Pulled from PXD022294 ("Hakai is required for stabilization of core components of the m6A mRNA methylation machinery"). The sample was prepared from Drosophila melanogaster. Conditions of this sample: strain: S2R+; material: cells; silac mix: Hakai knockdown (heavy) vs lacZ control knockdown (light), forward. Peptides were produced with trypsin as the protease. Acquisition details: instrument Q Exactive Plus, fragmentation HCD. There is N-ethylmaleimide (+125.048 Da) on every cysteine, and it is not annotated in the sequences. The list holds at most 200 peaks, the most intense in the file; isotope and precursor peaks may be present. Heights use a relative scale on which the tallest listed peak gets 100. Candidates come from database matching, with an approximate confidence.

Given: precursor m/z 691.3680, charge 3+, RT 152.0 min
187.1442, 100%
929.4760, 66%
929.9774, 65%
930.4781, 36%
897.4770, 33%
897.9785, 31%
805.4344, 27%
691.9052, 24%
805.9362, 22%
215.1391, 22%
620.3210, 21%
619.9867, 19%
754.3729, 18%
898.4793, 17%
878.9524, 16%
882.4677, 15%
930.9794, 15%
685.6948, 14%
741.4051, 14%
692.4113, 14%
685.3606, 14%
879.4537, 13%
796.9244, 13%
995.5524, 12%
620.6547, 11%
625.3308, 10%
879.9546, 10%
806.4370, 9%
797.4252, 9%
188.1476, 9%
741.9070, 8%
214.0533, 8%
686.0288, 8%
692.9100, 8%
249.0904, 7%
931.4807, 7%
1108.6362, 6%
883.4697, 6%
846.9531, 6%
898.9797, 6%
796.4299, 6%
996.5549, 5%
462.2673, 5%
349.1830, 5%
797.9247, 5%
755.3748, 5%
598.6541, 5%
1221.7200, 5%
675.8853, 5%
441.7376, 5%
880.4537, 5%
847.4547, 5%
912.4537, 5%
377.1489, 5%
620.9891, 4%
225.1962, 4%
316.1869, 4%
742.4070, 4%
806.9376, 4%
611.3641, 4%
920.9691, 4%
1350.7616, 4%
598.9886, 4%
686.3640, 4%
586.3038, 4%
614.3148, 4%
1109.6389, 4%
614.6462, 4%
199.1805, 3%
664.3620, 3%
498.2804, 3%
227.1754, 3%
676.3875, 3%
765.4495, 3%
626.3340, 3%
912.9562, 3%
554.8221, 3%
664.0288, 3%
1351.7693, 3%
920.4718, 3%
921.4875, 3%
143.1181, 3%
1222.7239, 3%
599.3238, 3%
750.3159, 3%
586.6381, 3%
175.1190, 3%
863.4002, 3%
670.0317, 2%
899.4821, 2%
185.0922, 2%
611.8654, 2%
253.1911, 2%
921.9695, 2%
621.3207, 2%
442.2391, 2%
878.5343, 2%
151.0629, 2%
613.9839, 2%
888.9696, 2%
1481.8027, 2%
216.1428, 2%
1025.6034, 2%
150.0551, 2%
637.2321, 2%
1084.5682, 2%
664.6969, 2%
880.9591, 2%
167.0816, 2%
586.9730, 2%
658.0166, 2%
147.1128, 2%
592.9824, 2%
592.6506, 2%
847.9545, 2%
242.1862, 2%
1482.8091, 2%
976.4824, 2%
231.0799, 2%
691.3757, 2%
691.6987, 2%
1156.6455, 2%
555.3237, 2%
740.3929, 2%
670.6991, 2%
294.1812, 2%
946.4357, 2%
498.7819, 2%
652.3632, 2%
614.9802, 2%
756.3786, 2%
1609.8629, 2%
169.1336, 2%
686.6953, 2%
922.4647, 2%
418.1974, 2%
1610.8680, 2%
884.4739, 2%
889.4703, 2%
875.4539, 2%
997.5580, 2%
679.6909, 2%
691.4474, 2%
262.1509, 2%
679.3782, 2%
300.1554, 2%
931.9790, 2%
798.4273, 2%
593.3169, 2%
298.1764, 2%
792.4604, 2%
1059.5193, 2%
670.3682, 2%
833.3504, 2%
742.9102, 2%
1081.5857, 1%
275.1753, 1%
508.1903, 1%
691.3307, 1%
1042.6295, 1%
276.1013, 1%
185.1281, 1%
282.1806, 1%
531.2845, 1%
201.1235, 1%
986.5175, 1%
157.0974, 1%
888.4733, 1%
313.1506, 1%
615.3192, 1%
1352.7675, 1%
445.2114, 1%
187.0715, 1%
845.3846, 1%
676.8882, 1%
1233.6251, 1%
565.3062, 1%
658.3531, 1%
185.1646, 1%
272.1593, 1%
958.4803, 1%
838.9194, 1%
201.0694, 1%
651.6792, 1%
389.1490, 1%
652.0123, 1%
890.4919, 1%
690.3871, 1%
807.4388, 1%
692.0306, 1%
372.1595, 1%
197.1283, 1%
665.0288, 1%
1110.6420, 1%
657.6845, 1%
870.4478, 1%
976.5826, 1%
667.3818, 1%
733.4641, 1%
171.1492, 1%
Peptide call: TITM[Oxidation]QMELLLKEYLSSR
Confidence: very high, 99%
Modified residues: oxidation on M4; Molecular formula: C90H154N22O29S2; Calculated mass: 2071.0693 Da; Precursor error: +6.2 ppm; Explained intensity: 80%; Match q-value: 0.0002; From protein: Programmed cell death protein 4 (Pdcd4, Q9VY91); Protein positions: 362-378; Stretches of unproven order: none
Assigned peaks: 175.12 -> y1, 262.15 -> y2, 349.18 -> y3, 462.27 -> y4, 625.33 -> y5, 754.37 -> y6, 882.47 -> y7, 441.74 -> y7++, 995.55 -> y8, 498.28 -> y8++, 1108.64 -> y9, 554.82 -> y9++, 1221.72 -> y10, 611.36 -> y10++, 1350.76 -> y11, 675.89 -> y11++, 1481.80 -> y12, 741.41 -> y12++, 1609.86 -> y13, 805.43 -> y13++, 878.95 -> y14++, 586.30 -> y14+++, 929.48 -> y15++, 619.99 -> y15+++, 657.68 -> y16+++, 215.14 -> b2, 316.19 -> b3, 796.43 -> y13-H2O++, 796.92 -> y13-NH3++, 846.95 -> y14-CH4SO++, 897.48 -> y15-CH4SO++, 920.47 -> y15-H2O++, 920.97 -> y15-NH3++, 197.13 -> b2-H2O, 298.18 -> b3-H2O, 445.21 -> b4-H2O, 833.35 -> b7-H2O, 946.44 -> b8-H2O, 1059.52 -> b9-H2O, 187.14 -> a2, 670.03 -> p-CH4SO+++, 685.36 -> p-H2O+++, 199.18 -> internal LL-CO, 201.12 -> internal LS, 227.18 -> internal LL, 231.08 -> internal TM[Oxidation]-H2O, 242.19 -> internal LK, 249.09 -> internal TM[Oxidation], 276.10 -> internal M[Oxidation]Q, 377.15 -> internal TM[Oxidation]Q, 389.15 -> internal QME, 508.19 -> internal TM[Oxidation]QM, 188.15 -> a2 M+1, 216.14 -> b2 M+1, 442.24 -> y7++ M+1, 498.78 -> y8++ M+1, 555.32 -> y9++ M+1, 586.64 -> y14+++ M+1, 586.97 -> y14+++ M+2, 611.87 -> y10++ M+1, 620.32 -> y15+++ M+1, 620.65 -> y15+++ M+2, 620.99 -> y15+++ M+3, 626.33 -> y5 M+1, 658.02 -> y16+++ M+1, 658.35 -> y16+++ M+2, 670.37 -> p-CH4SO+++ M+1, 670.70 -> p-CH4SO+++ M+2, 676.39 -> y11++ M+1, 676.89 -> y11++ M+2, 685.69 -> p-H2O+++ M+1, 686.03 -> p-H2O+++ M+2, 686.36 -> p-H2O+++ M+3, 741.91 -> y12++ M+1, 742.41 -> y12++ M+2, 742.91 -> y12++ M+3, 755.37 -> y6 M+1, 756.38 -> y6 M+2, 797.43 -> y13-NH3++ M+1, 797.92 -> y13-NH3++ M+2, 798.43 -> y13-NH3++ M+3, 805.94 -> y13++ M+1, 806.44 -> y13++ M+2, 806.94 -> y13++ M+3, 847.45 -> y14-CH4SO++ M+1, 847.95 -> y14-CH4SO++ M+2, 879.45 -> y14++ M+1, 879.95 -> y14++ M+2, 880.45 -> y14++ M+3, 883.47 -> y7 M+1, 884.47 -> y7 M+2, 897.98 -> y15-CH4SO++ M+1, 898.48 -> y15-CH4SO++ M+2, 898.98 -> y15-CH4SO++ M+3, 929.98 -> y15++ M+1, 930.48 -> y15++ M+2, 930.98 -> y15++ M+3, 996.55 -> y8 M+1, 997.56 -> y8 M+2, 1109.64 -> y9 M+1, 1110.64 -> y9 M+2, 1222.72 -> y10 M+1, 1351.77 -> y11 M+1, 1352.77 -> y11 M+2, 1482.81 -> y12 M+1, 1610.87 -> y13 M+1